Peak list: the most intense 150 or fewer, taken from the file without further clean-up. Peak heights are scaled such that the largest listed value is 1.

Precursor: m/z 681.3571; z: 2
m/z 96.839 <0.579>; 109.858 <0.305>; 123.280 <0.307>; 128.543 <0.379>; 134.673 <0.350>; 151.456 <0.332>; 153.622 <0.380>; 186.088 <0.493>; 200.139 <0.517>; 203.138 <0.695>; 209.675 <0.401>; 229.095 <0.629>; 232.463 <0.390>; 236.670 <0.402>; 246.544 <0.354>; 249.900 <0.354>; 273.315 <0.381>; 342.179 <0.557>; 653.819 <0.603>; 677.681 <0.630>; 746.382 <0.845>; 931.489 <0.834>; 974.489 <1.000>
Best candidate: (+43.01)-GQLKEFLDANLA (confidence 40%) / none of these (confidence 60%)
Neutral mass: 1360.700 Da
Peak annotations:
| m/z | ion |
|---|---|
| 203.138 | y2+ |
| 229.095 | b2+ |
| 342.179 | b3+ |
| 746.382 | b6+ |
| 974.489 | b8+ |

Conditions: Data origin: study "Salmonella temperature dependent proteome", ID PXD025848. This sample is of Salmonella enterica subsp. enterica serovar Typhimurium str. 14028S origin. Experimental condition: strain: 14028s (NCTC 12023); genotype: wild type; material: whole cell lysate; treatment: growth temperature 20 °C; medium: LB medium. Peptides were produced with trypsin as the protease. Which instrument? Q Exactive.